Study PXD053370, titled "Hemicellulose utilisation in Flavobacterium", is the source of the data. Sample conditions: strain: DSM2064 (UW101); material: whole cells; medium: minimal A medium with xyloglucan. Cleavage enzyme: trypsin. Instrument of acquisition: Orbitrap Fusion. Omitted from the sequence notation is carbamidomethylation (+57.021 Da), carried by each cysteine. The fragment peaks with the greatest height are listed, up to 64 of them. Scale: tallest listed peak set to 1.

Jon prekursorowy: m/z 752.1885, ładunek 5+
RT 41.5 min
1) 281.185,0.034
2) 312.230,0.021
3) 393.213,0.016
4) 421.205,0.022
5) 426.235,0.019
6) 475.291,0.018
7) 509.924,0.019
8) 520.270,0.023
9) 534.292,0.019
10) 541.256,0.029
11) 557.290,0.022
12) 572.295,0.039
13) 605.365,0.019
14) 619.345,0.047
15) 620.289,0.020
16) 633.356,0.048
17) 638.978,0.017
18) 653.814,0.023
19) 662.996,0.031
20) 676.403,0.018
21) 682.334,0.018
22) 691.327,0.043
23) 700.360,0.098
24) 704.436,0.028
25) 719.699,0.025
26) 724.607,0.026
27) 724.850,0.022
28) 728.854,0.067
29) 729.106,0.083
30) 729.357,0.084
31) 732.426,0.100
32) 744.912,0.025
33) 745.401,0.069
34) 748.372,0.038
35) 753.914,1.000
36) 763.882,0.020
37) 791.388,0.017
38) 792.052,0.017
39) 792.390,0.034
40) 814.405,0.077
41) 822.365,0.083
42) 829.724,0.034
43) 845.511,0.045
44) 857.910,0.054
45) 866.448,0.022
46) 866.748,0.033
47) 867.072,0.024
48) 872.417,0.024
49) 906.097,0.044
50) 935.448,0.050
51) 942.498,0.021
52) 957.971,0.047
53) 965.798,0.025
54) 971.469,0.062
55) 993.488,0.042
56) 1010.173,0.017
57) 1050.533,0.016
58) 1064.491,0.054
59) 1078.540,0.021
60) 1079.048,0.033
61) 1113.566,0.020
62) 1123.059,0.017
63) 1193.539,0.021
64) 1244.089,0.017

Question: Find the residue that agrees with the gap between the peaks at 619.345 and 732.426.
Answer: Observed difference: 113.081. Matching residue: leucine or isoleucine (L/I). Residue mass: 113.084.

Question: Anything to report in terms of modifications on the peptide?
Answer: Nope.

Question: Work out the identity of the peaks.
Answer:
* 682.33 = y_6
* 866.45 = y_8
* 763.88 = y_14++
* 792.39 = y_15++
* 857.91 = y_16++
* 957.97 = y_18++
* 638.98 = y_18+++
* 993.49 = y_19++
* 700.36 = y_20+++
* 1078.54 = y_21++
* 748.37 = y_22+++
* 791.39 = y_23+++
* 1244.09 = y_24++
* 829.72 = y_24+++
* 872.42 = y_25+++
* 906.10 = y_26+++
* 971.47 = y_28+++
* 312.23 = b_3
* 475.29 = b_4
* 619.35 = b_6
* 732.43 = b_7
* 845.51 = b_8
* 572.30 = y_11-H2O++
* 704.44 = a_7
* 421.21 = int YSGI
* 426.24 = int PVTQ
* 541.26 = int PVTQD
* 1079.05 = y_21++ 13C

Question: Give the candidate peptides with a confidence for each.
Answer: IVVYSGILPVTQDESGLATVMGHEVSHALANHGAQR (firm, 99%)